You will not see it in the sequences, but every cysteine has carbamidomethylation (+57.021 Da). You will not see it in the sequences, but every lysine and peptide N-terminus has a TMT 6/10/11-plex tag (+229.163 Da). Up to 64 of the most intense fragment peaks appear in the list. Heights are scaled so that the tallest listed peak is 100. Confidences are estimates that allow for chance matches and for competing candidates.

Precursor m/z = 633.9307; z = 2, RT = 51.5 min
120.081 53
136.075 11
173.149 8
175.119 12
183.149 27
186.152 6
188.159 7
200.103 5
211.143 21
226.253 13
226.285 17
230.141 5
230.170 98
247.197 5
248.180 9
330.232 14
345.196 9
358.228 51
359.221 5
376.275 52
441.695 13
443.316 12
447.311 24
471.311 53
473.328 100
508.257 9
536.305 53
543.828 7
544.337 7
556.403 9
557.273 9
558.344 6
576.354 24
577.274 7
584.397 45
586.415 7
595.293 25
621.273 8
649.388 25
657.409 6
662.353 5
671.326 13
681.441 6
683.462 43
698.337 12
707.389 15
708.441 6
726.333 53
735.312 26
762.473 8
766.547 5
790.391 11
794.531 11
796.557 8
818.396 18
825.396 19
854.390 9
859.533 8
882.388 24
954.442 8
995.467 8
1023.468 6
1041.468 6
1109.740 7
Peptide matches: {"QLLPLPK": 0.50, "QLLPIPK": 0.50}
Neutral mass: 1265.847 Da
Explained peaks for the leading candidate:
  376.275 y1 +K
  473.328 y2 +P
  586.415 y3 +L
  683.462 y4 +P
  796.557 y5 +L
  358.228 b1 +Q
  471.311 b2 +L
  584.397 b3 +L
  681.441 b4 +P
  794.531 b5 +L
  330.232 a1
  443.316 a2
  556.403 a3
  230.170 intact tag

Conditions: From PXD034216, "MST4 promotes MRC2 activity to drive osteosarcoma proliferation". The sample was prepared from Homo sapiens. Sample conditions: strain: SaOS-2; material: osteosarcoma cells; tmt mix: MST4 overexpression and empty vector control, three replicates each. Proteolytic enzyme: trypsin. The fragmentation method was HCD, and the measurements were made on Orbitrap Fusion.